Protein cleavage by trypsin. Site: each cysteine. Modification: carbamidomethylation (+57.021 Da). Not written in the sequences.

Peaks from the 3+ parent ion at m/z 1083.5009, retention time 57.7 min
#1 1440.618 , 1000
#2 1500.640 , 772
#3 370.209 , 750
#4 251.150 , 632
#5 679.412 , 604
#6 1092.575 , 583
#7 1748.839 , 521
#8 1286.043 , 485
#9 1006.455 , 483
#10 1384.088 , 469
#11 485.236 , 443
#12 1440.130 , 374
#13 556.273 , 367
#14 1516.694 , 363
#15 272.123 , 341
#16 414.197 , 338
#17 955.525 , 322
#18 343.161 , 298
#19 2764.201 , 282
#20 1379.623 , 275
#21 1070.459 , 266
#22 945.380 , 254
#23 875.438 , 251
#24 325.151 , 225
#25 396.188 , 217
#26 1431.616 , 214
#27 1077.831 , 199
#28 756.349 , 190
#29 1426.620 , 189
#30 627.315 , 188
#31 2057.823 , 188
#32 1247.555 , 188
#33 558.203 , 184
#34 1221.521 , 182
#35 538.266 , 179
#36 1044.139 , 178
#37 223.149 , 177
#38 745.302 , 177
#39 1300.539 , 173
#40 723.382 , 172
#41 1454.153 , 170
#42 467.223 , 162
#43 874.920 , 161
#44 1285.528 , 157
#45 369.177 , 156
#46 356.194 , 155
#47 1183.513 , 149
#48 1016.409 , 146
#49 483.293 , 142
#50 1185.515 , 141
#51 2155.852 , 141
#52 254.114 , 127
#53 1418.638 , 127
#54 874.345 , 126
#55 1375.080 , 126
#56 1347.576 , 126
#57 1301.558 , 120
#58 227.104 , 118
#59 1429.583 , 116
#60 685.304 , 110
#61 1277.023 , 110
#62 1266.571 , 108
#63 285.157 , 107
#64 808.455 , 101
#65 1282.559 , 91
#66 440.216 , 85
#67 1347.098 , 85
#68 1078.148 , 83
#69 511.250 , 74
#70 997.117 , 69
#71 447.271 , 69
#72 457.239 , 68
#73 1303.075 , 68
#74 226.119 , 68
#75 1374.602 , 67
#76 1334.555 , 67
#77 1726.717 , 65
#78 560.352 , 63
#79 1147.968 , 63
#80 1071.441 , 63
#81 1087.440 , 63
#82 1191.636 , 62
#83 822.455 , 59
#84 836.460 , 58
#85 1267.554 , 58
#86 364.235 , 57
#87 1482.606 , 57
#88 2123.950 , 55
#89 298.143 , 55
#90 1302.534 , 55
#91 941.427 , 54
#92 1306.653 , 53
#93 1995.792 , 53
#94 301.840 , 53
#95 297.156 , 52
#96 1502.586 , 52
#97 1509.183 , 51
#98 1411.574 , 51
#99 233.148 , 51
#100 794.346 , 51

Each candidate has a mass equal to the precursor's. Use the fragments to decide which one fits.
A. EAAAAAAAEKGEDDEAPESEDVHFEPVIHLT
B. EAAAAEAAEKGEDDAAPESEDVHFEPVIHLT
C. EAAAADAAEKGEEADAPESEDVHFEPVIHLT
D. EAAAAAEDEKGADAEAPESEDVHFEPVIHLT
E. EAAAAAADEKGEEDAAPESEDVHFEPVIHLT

A, EAAAAAAAEKGEDDEAPESEDVHFEPVIHLT. Matches among the b and y ions: 25 for A, 20 for B, 19 for C, 20 for D and 22 for E.

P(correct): 0.99
Peak assignments: [(1500.640, "b16"), (370.209, "y3"), (251.150, "int. IH"), (679.412, "y6"), (1092.575, "y9"), (1748.839, "y15"), (485.236, "b6"), (1440.130, "b28++"), (556.273, "b7"), (272.123, "b3"), (414.197, "b5"), (955.525, "y8"), (343.161, "b4"), (1070.459, "b22-NH3++"), (325.151, "b4-H2O"), (396.188, "b5-H2O"), (1431.616, "b28-NH3++"), (1077.831, "precursor-NH3+++"), (756.349, "b9"), (627.315, "b8"), (2057.823, "b21"), (558.203, "int. PESED"), (538.266, "b7-H2O"), (467.223, "b6-H2O"), (874.920, "y15++"), (1285.528, "b25++"), (483.293, "y4"), (1185.515, "b13"), (254.114, "b3-H2O"), (1375.080, "b27-NH3++"), (227.104, "int. PE"), (1429.583, "b15"), (1277.023, "b25-NH3++"), (285.157, "int. AAAA"), (808.455, "y7"), (1282.559, "b14-H2O"), (1347.098, "y24++"), (447.271, "int. PVIH"), (457.239, "a6"), (1303.075, "y23-NH3++"), (1374.602, "b27-H2O++"), (1726.717, "b18"), (560.352, "int. PVIHL"), (1191.636, "y10"), (364.235, "int. IHL"), (1482.606, "b16-H2O"), (1411.574, "b15-H2O"), (233.148, "y2")]